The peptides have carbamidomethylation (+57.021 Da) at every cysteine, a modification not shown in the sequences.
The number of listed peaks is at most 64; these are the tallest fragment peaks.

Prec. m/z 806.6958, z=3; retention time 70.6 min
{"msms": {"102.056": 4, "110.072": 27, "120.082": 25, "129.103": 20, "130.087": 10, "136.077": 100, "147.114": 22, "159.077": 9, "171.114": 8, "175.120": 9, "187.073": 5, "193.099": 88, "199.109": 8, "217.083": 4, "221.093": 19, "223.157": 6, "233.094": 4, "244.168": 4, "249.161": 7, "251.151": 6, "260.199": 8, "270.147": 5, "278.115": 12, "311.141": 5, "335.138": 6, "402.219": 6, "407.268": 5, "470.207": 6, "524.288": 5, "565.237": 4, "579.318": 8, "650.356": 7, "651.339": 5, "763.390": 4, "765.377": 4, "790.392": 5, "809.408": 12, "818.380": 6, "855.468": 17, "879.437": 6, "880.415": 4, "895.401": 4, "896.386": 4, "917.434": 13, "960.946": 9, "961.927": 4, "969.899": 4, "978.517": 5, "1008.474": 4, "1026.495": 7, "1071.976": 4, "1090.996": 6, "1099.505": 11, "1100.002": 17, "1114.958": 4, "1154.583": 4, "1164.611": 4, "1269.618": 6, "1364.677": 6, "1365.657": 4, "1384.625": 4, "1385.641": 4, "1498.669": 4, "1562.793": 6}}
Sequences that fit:
* GYGGYSPTHNN(+0.98)DKFNDENFIK, 60%
* GYGGYSPTHN(+0.98)NDKFNDENFIK, 35%
Same sequence; the site is what is uncertain.
Protein: Peptidyl-prolyl cis-trans isomerase (CPR3, Q5ALM6); Species: Candida albicans
Assignments under the best match: 102.056 is imm(E), 110.072 is imm(H), 120.082 is imm(F), 129.103 is y1-H2O, 130.087 is y1-NH3, 136.077 is imm(Y), 147.114 is y1, 171.114 is int PT-CO, 193.099 is a2, 199.109 is int PT, 221.093 is b2, 260.199 is y2, 278.115 is b3, 335.138 is b4, 407.268 is y3, 565.237 is int PTHNN(+0.98), 650.356 is y5, 765.377 is y6, 818.380 is y13^2, 917.434 is y15^2, 960.946 is y16^2, 1026.495 is y8, 1090.996 is y19-NH3^2, 1099.505 is y19^2, 1100.002 is y19^2+i, 1154.583 is y9, 1269.618 is y10

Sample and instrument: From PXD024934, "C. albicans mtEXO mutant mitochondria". Derived from Candida albicans. Recorded for this sample: material: isolated mitochondria; extract: FASP trypsin digest. Proteolysis was carried out with trypsin. Precursors were fragmented using HCD; instrument: LTQ Orbitrap Elite.